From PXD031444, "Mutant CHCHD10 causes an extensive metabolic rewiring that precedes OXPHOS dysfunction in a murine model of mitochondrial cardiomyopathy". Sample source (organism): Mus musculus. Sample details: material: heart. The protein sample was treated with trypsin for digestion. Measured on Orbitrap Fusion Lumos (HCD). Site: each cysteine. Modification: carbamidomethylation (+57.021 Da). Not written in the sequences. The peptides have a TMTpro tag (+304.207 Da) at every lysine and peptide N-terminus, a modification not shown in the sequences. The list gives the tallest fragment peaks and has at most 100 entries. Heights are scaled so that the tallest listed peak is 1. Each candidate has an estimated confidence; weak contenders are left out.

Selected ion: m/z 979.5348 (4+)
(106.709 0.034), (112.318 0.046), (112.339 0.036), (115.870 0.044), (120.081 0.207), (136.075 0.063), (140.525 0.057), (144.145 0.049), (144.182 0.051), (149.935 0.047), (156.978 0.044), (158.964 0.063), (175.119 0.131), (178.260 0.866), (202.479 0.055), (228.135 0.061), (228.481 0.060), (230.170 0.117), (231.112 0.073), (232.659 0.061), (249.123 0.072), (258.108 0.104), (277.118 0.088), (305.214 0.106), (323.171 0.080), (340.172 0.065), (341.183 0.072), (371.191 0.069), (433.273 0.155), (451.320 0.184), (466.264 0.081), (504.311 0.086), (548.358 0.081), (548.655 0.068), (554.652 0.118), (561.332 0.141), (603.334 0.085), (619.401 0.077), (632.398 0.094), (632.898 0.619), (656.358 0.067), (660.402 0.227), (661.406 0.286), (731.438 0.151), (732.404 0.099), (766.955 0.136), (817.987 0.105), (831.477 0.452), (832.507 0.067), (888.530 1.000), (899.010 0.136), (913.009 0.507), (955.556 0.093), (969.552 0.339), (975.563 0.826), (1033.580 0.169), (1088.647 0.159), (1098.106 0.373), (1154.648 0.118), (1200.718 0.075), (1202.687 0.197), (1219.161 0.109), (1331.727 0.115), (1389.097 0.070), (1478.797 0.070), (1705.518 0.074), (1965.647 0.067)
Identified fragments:
- 175.12: y1
- 548.36: y4
- 888.53: y8
- 975.56: y9
- 1088.65: y10
- 1202.69: y11
- 1331.73: y12
- 1478.80: y13
- 433.27: b1
- 504.31: b2
- 561.33: b3
- 660.40: b4
- 731.44: b5
- 632.90: b7++
- 661.41: b8++
- 766.96: b10++
- 831.48: b11++
- 913.01: b12++
- 969.55: b13++
- 1033.58: b14++
- 1098.11: b15++
- 1154.65: b16++
- 1219.16: b17++
- 228.14: internal NL
- 249.12: internal EF-CO
- 258.11: internal QE
- 277.12: internal EF
- 341.18: internal PGSV
- 371.19: internal IQE
- 120.08: immonium F
- 136.08: immonium Y
- 305.21: tag ion
Sequence: QAGVATKGPNEYIQEIEFENLSPGSVIIFR (confident, 99%)
Modifications: only the fixed ones | Calculated monoisotopic mass: 3914.1075 Da | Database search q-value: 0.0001 | From protein: Glycogen debranching enzyme (Agl, F8VPN4) | Species: Mus musculus | Measured neutral mass: 3914.110 Da